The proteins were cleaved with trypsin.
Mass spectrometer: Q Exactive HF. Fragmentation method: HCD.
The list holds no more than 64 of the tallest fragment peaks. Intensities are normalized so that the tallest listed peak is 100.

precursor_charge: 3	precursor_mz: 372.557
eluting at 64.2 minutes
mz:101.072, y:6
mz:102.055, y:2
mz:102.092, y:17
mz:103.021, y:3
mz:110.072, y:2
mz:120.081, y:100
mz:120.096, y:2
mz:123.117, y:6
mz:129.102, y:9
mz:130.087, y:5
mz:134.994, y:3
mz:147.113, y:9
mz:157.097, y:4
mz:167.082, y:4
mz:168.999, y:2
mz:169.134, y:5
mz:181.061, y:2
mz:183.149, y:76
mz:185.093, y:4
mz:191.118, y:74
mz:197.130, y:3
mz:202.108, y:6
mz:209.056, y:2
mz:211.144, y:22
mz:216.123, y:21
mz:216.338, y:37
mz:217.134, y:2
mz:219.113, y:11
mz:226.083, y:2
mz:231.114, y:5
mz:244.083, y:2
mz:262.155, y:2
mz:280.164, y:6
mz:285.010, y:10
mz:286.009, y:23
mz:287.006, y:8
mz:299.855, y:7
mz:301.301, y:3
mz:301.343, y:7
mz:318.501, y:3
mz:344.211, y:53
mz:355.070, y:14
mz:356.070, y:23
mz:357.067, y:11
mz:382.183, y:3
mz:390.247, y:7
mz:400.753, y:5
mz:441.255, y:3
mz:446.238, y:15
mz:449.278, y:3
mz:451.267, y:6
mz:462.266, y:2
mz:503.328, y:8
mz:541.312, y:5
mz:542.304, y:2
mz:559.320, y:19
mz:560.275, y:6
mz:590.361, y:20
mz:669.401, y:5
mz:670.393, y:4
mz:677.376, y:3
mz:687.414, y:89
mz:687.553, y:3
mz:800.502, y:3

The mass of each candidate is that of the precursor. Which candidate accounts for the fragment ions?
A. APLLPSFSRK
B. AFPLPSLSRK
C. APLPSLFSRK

Answer: B

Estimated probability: 99%
Fragment ions: 120.081 immonium F, 129.102 y1-H2O, 130.087 y1-NH3, 147.113 y1, 157.097 PS-CO internal, 167.082 PS-H2O internal, 183.149 PL-CO internal, 185.093 PS internal, 191.118 a2, 211.144 PL internal, 219.113 b2, 299.855 y8+++, 344.211 y6++, 390.247 y3, 400.753 y7++, 449.278 y8++, 503.328 y4, 541.312 PSLSR internal, 590.361 y5, 669.401 y6-H2O, 670.393 y6-NH3, 687.414 y6, 800.502 y7